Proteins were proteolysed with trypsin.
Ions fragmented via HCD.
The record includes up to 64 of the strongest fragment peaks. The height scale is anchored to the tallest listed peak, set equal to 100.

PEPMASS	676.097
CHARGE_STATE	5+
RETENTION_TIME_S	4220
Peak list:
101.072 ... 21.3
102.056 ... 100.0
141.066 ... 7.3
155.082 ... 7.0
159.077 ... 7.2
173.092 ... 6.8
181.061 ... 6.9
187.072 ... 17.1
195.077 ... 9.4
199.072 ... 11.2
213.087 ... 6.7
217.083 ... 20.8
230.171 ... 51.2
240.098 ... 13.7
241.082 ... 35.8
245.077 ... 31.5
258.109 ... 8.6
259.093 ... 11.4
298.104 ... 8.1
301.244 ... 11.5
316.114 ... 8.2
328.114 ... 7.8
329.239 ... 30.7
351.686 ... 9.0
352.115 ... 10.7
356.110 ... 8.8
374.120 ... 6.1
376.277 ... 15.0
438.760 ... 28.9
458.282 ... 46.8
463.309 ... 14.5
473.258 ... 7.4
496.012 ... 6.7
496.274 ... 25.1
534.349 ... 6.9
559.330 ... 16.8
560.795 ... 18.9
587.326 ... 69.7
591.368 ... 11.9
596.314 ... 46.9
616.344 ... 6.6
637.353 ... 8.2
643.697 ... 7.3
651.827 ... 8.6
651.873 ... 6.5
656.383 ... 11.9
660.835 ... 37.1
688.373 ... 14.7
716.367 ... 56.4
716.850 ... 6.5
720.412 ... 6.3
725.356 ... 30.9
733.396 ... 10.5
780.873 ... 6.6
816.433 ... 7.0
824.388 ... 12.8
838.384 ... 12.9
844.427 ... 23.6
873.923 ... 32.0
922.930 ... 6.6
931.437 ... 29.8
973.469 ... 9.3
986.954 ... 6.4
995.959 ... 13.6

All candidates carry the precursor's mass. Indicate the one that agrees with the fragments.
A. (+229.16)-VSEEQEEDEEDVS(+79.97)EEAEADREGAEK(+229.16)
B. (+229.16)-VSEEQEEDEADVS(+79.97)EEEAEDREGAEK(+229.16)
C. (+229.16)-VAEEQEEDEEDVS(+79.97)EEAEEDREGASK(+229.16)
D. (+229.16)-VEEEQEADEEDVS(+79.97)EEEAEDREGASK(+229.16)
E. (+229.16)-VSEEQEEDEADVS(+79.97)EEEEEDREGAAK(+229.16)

D

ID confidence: 99%
Ions assigned: 376.277 y1, 463.309 y2, 534.349 y3, 591.368 y4, 720.412 y5, 438.760 y6^2+, 496.274 y7^2+, 560.795 y8^2+, 596.314 y9^2+, 660.835 y10^2+, 725.356 y11^2+, 329.239 b1, 458.282 b2, 587.326 b3, 716.367 b4, 844.427 b5, 973.469 b6, 651.827 y10-18^2+, 716.850 y11-17^2+, 780.873 y12-18^2+, 824.388 y13-98^2+, 873.923 y14-98^2+, 931.437 y15-98^2+, 995.959 y16-98^2+, 301.244 a1, 559.330 a3, 688.373 a4, 816.433 a5, 141.066 AS-18 internal, 159.077 AS internal, 187.072 AD internal, 217.083 DE-28 internal, 240.098 EQ-18 internal, 241.082 EE-18 internal, 245.077 DE internal, 258.109 EQ internal, 259.093 EE internal, 298.104 EAD-18 internal, 316.114 EAD internal, 356.110 DEE-18 internal, 374.120 DEE internal, 101.072 Q immonium, 102.056 E immonium, 230.171 cleaved tag